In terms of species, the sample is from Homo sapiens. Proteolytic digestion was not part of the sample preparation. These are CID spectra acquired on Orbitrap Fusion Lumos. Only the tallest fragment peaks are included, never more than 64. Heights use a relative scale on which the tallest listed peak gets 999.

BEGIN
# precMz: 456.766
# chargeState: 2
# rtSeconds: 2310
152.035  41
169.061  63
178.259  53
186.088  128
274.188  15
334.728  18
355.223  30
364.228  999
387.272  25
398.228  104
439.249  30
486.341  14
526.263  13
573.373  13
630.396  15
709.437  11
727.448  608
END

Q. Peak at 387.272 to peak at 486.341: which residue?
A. Observed 99.069, residue mass 99.068, matched to valine (V).

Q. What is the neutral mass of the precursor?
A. 911.517 Da = 2 × (m/z − 1.00728).

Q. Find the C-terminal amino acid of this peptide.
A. Valine, written V.

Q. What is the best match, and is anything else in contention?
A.
* GQPGSVLRV, very strong

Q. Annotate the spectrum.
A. 274.188 [y2] | 387.272 [y3] | 486.341 [y4] | 573.373 [y5] | 630.396 [y6] | 727.448 [y7] | 364.228 [y7++] | 186.088 [b2] | 526.263 [b6] | 398.228 [b8++] | 709.437 [y7-H2O] | 355.223 [y7-H2O++] | 169.061 [b2-NH3]

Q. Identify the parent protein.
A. Ribonuclease inhibitor (RNH1, P13489), residues 366 to 374.